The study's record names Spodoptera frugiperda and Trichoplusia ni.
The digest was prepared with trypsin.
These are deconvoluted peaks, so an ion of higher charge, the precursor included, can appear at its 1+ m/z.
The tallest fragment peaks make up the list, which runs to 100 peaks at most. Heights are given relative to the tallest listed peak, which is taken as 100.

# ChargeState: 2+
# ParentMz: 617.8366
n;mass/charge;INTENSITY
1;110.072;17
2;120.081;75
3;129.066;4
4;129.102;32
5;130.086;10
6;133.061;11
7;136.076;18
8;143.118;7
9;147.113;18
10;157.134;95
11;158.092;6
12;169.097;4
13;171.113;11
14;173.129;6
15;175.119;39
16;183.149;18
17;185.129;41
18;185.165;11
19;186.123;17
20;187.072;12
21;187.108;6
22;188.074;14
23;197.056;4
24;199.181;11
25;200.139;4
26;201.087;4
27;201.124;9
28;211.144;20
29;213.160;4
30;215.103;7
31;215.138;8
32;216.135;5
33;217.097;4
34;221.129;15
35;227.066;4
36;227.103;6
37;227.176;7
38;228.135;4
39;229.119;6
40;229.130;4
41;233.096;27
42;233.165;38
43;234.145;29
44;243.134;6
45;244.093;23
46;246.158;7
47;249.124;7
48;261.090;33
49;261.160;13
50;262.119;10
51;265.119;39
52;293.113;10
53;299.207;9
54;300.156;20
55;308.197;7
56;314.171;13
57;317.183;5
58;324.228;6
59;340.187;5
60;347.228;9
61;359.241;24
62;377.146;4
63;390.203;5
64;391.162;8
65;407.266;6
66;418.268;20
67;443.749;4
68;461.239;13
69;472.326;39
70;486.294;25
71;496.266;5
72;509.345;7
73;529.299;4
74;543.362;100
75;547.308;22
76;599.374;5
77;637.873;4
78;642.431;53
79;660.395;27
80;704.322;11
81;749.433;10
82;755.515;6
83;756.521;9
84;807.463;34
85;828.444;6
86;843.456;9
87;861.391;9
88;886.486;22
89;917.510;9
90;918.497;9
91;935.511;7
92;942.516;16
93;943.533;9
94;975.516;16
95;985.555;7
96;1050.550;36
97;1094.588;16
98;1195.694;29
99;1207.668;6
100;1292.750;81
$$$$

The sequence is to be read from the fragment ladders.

The precursor appears at m/z 617.8366 with charge 2+; its neutral mass is 1233.659 Da.

y ions: C-terminus first, starting mass water plus a proton (19.018):
y1 147.113: +128.095 = K
y2 234.145: +87.032 = S
y3 347.228: +113.083 = L/I
y4 418.268: +71.040 = A
y5 547.308: +129.040 = E
y6 660.395: +113.087 = L/I
y7 807.463: +147.068 = F
y8 935.511: +128.048 = Q
y9 1050.550: +115.039 = D
From the last y ion to the whole peptide (MH+): 184.12 = a gap, perhaps A + L/I

Reading the b ions from the N-terminus, with a proton (1.007) as the start:
b2 185.129: +184.122 = a gap, perhaps A + L/I
b3 300.156: +115.027 = D

Sequence with mass gaps: [184.122 Da]DQFLEALSK. L is written for L/I.

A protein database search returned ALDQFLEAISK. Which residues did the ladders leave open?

Gap 184.122 -> AL (184.121)
Peptide mass: 1233.661 Da (calculated).

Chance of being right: 99%
Peak identities:
| m/z | ion |
|---|---|
| 147.113 | y1 |
| 234.145 | y2 |
| 347.228 | y3 |
| 418.268 | y4 |
| 547.308 | y5 |
| 660.395 | y6 |
| 807.463 | y7 |
| 935.511 | y8 |
| 1050.550 | y9 |
| 185.129 | b2 |
| 300.156 | b3 |
| 129.102 | y1-H2O |
| 130.086 | y1-NH3 |
| 216.135 | y2-H2O |
| 529.299 | y5-H2O |
| 917.510 | y8-H2O |
| 918.497 | y8-NH3 |
| 157.134 | a2 |
| 314.171 | int LEA |
| 390.203 | int FLE |
| 391.162 | int DQF |
| 461.239 | int FLEA |
| 120.081 | imm F |